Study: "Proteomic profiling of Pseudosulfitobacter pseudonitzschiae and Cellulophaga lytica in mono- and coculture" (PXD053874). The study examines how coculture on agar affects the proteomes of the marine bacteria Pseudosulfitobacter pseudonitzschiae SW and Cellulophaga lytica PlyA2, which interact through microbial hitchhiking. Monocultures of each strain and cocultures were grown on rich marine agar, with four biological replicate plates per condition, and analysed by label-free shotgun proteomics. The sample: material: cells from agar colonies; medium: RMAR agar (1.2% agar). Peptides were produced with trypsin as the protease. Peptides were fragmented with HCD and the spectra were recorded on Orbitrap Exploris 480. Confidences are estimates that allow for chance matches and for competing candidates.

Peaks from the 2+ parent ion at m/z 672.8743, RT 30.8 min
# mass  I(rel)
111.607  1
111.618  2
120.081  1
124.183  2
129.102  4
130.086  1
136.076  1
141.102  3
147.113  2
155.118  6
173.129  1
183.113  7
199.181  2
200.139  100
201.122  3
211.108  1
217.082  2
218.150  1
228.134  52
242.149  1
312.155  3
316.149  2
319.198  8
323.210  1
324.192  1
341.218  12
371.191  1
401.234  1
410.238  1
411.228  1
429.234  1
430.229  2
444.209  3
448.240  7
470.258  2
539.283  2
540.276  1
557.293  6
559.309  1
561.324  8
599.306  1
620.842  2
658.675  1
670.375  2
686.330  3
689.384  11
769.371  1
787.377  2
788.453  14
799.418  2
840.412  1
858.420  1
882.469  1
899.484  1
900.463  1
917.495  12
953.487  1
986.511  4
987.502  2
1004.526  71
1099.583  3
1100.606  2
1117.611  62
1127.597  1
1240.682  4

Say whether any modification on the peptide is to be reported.
No, there is none to report.

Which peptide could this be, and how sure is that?
NIISEVQLETAK
How sure: firm

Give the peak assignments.
147.11 y1, 218.15 y2, 319.20 y3, 448.24 y4, 561.32 y5, 689.38 y6, 788.45 y7, 917.50 y8, 1004.53 y9, 1117.61 y10, 559.31 y10^2+, 228.13 b2, 341.22 b3, 557.29 b5, 1127.60 b10, 129.10 y1-H2O, 130.09 y1-NH3, 201.12 y2-NH3, 430.23 y4-H2O, 899.48 y8-H2O, 900.46 y8-NH3, 986.51 y9-H2O, 987.50 y9-NH3, 211.11 b2-NH3, 323.21 b3-H2O, 324.19 b3-NH3, 410.24 b4-H2O, 411.23 b4-NH3, 539.28 b5-H2O, 200.14 a2, 217.08 internal SE, 242.15 internal QL, 316.15 internal SEV, 371.19 internal QLE, 429.23 internal ISEV, 444.21 internal SEVQ, 470.26 internal EVQL

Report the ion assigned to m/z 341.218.
It is b3 at m/z 341.218: the first 3 residues (NII), charge 1+.

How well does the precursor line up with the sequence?
Referenced to the computed m/z of 672.8721, the error is +3.3 ppm.

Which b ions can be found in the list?
b2, b3, b5 and b10.